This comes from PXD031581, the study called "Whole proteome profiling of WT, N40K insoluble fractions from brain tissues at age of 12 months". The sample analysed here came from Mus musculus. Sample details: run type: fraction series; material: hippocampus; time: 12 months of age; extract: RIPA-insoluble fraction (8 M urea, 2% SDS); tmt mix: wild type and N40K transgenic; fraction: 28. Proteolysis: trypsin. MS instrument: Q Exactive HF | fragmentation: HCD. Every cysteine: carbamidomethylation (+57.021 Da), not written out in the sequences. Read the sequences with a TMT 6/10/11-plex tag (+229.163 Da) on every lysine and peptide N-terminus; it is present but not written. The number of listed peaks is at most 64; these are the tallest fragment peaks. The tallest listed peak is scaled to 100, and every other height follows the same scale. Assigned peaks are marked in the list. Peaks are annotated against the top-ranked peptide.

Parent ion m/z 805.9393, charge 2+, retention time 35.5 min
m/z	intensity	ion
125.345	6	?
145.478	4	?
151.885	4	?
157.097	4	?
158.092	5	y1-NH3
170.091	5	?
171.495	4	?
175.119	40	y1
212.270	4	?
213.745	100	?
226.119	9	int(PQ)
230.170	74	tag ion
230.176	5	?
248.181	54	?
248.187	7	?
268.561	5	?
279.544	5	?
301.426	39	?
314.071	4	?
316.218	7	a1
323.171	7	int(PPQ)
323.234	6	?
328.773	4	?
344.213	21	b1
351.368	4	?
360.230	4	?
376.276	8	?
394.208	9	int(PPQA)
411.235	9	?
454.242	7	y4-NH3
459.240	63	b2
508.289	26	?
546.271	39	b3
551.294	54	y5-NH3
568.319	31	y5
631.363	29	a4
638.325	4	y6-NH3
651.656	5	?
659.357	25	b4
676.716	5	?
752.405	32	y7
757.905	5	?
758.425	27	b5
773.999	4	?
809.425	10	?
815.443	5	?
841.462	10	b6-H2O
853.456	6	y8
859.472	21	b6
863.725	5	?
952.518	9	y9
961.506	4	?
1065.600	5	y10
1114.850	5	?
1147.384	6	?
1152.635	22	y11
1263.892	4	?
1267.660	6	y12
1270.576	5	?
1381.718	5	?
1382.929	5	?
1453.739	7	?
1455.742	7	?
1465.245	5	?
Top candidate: NDSIVTPSPPQAR, probability 99%
Modifications: only the fixed ones; Monoisotopic mass: 1609.8627 Da; Mass error: +0.9 ppm; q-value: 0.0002; Protein: Mitochondrial fission factor (Mff, Q6PCP5); Residues: 144-156